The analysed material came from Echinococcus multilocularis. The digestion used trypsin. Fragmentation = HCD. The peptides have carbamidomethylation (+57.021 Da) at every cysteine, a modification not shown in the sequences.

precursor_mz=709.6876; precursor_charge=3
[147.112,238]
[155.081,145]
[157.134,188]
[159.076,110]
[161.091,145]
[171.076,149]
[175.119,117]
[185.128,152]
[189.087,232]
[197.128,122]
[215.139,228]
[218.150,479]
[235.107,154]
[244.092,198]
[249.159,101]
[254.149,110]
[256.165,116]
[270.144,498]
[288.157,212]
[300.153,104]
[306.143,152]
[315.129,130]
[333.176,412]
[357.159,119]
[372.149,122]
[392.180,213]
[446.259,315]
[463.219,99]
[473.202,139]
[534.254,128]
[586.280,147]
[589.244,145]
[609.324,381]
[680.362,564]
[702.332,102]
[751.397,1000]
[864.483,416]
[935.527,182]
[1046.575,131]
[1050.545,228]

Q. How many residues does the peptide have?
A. 21 residues.

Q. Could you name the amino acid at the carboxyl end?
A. Lysine (K).

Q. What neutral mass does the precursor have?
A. Evaluating 3 × (m/z − 1.00728) gives 2126.041 Da.

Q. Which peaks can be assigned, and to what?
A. y1 147.112, y2 218.150, y3 333.176, y4 446.259, y5 609.324, y6 680.362, y7 751.397, y8 864.483, y9 935.527, y10 1050.545, b2 189.087, b3 288.157, b2-H2O 171.076, b3-H2O 270.144, b6-H2O 589.244, b7-H2O 702.332, a2 161.091, int AL-CO 157.134, int TG 159.076, int AL 185.128, int LT-H2O 197.128, int LT 215.139, int AY 235.107, int QD 244.092, int ALA 256.165, int DAL 300.153, int AAY 306.143, int AQD 315.129, int GAQD 372.149, int YLD 392.180, int AYLD 463.219

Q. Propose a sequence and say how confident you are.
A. TSVMGMLTGAQDALAAYLDAK
Est. probability: 99%
Could also be: none

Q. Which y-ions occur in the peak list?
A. y1, y2, y3, y4, y5, y6, y7, y8, y9 and y10.

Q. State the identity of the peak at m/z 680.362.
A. The annotation at m/z 680.362 is y6, which stands for the last 6 residues (AYLDAK), charge 1+.

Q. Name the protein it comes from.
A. cysteine--tRNA ligase (EmuJ_000793800, A0A068Y759), residues 174 to 194.

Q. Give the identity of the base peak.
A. m/z 751.397 is y7: the last 7 residues (AAYLDAK), charge 1+.